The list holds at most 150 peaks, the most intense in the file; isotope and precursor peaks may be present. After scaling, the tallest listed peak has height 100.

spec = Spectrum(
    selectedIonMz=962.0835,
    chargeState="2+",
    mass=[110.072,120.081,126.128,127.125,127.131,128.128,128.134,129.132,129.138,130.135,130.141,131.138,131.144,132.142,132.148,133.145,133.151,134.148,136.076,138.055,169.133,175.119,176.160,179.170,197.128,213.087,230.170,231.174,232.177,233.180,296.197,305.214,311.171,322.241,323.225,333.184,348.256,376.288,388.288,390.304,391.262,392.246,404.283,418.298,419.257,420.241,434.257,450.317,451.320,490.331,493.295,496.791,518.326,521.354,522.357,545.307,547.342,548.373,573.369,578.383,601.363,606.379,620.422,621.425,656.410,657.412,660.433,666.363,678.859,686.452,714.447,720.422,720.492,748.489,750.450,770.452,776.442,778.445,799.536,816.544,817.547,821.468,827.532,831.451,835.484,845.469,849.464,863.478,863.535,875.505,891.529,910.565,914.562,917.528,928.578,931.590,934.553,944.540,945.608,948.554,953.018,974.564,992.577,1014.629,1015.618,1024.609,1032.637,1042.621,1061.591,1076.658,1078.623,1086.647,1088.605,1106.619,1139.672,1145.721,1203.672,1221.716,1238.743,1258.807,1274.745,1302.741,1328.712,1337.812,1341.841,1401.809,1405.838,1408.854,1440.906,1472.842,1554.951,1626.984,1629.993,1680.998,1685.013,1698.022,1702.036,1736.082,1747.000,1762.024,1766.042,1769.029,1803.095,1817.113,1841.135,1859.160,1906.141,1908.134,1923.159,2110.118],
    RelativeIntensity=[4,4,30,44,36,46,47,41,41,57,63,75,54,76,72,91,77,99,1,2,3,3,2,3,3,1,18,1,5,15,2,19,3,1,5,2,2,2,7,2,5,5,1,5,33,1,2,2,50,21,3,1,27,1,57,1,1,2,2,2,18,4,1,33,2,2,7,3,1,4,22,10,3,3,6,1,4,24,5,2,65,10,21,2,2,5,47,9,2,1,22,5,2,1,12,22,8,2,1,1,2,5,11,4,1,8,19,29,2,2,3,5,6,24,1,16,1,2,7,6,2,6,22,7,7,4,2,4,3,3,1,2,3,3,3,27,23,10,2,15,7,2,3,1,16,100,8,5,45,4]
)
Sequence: (tmtpro)-NVM(ox)ILTNPVVAK(tmtpro) - very strong, 99%
Calculated monoisotopic mass: 1922.1520 Da | Error: +0.2 ppm | Share of listed intensity explained: 75% | Cleavages seen: 11 of 11 | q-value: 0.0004 | Taxon: Python bivittatus | Measured neutral mass: 1922.152 Da | Order not shown by the fragments: none
Explained peaks:
- tag reporter, 134.148
- tag reporter, 133.145
- tag reporter, 133.151
- tag reporter, 132.142
- tag reporter, 131.138
- tag reporter, 132.148
- y5, 817.547
- tag reporter, 130.141
- tag reporter, 130.135
- y2, 522.357
- tag reporter, 131.144
- y1, 451.320
- tag reporter, 128.134
- tag reporter, 128.128
- p, 1923.159
- tag reporter, 127.125
- tag reporter, 129.132
- tag reporter, 129.138
- tag reporter, 127.131
- y3, 621.425
- b1, 419.257
- tag reporter, 126.128
- b7-CH4SO, 1042.621
- b2, 518.326
- b7, 1106.619
- b4, 778.445
- b5, 891.529
- b4-CH4SO, 714.447
- y6, 931.590
- b5-CH4SO, 827.532
- a2, 490.331
- y7, 1032.637
- tag ion, 305.214
- b3-CH4SO, 601.363
- y8, 1145.721
- b6-CH4SO, 928.578
- b6, 992.577
- b9-CH4SO, 1238.743
- b10-CH4SO, 1337.812
- y10-CH4SO, 1341.841
- a4, 750.450
- b9, 1302.741
- b7-H2O, 1088.605
- y9, 1258.807
- a1, 391.262
- b6-H2O, 974.564
- b10, 1401.809
- y7-H2O, 1014.629
- b11-CH4SO, 1408.854
- y11-CH4SO, 1440.906
- b11, 1472.842
- a7, 1078.623
- y4, 720.492
- int. NPV, 311.171
- a5, 863.535
- a9, 1274.745
- y10, 1405.838
- y8++, 573.369
- y6-NH3, 914.562
- int. PVV, 296.197
- y7-NH3, 1015.618
- b8, 1203.672
- b8-CH4SO, 1139.672

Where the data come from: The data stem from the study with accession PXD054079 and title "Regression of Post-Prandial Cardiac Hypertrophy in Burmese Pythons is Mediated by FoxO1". The sample under study is from Python bivittatus. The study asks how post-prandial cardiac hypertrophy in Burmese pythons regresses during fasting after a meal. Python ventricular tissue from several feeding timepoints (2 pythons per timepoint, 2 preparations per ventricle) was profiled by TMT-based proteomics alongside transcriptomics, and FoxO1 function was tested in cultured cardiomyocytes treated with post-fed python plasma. Conditions of this sample: material: heart ventricle tissue; mixed: pooled feeding timepoints (TMT multiplex). Protease: trypsin. The instrument was Q Exactive HF-X. Fragments with a clear isotope pattern were recalculated as singly charged ions.